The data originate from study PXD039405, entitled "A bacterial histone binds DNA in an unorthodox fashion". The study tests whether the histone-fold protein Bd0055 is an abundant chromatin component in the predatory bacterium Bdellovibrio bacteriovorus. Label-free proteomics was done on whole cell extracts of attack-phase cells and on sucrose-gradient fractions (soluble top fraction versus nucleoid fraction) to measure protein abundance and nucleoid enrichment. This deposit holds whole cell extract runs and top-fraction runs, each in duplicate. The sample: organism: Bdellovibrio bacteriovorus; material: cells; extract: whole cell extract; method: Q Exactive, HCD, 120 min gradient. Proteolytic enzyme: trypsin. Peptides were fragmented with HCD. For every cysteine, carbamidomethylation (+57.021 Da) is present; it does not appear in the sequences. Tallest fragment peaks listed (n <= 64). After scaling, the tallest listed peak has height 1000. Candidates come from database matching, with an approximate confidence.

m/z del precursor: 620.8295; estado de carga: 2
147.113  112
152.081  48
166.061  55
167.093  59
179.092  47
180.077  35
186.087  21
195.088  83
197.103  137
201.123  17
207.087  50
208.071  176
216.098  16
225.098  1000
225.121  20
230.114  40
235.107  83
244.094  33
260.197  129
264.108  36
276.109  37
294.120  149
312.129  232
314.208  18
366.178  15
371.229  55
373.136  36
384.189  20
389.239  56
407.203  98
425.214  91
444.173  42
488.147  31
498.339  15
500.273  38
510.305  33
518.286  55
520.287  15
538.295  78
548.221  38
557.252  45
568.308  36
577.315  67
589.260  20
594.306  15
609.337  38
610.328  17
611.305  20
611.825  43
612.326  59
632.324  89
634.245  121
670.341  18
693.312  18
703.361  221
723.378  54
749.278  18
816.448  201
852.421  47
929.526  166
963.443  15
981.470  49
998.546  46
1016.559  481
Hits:
1) SHSLIANEELK, firm, 99%
Monoisotopic mass: 1239.6459 Da
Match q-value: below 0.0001
From protein: Serine protein kinase (B9G79_17180, A0A1Z3NCL3)
Location: 498-508
Fragment assignments: 147.113 is y1; 260.197 is y2; 389.239 is y3; 518.286 is y4; 632.324 is y5; 703.361 is y6; 816.448 is y7; 929.526 is y8; 1016.559 is y9; 577.315 is y10(2+); 225.098 is b2; 312.129 is b3; 425.214 is b4; 538.295 is b5; 609.337 is b6; 723.378 is b7; 852.421 is b8; 981.470 is b9; 371.229 is y3-H2O; 500.273 is y4-H2O; 998.546 is y9-H2O; 568.308 is y10-H2O(2+); 207.087 is b2-H2O; 294.120 is b3-H2O; 407.203 is b4-H2O; 520.287 is b5-H2O; 963.443 is b9-H2O; 197.103 is a2; 510.305 is a5; 611.825 is precursor-H2O(2+); 186.087 is int(AN); 201.123 is int(SL); 216.098 is int(NE-CO); 244.094 is int(NE); 314.208 is int(SLI); 373.136 is int(NEE); 444.173 is int(ANEE); 612.326 is precursor-H2O(2+) 13C